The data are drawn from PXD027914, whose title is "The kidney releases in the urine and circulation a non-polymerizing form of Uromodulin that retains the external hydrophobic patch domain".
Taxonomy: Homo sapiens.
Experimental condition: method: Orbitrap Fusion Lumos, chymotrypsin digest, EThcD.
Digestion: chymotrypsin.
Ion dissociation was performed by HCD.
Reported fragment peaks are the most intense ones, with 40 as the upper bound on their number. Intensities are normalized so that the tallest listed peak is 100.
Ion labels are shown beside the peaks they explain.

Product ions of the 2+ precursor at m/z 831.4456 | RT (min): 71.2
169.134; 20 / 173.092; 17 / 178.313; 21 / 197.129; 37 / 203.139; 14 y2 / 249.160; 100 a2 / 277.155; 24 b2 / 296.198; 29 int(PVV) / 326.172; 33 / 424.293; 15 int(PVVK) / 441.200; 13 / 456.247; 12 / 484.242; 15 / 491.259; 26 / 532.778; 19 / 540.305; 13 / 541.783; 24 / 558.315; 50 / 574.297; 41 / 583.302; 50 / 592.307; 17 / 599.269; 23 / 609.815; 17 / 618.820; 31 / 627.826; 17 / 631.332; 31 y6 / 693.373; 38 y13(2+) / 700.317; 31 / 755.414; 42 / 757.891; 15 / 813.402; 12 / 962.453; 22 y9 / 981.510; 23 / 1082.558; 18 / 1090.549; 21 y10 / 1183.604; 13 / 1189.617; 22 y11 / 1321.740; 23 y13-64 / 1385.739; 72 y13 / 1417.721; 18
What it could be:
* YIPVVKPSM[Oxidation]PETTAL (confidence 0.90)
Molecular formula: C76H124N16O23S; Theoretical neutral mass: 1660.8746 Da; Precursor mass error: +1.2 ppm; Bonds covered: 6 of 14; Protein match: Glycerol kinase (GK, P32189); Position in protein: 449-463; Precursor neutral mass: 1660.877 Da; Residues whose order the peaks leave open: Y1-I2, P3-V4, P7-M9, P10-T13, A14-L15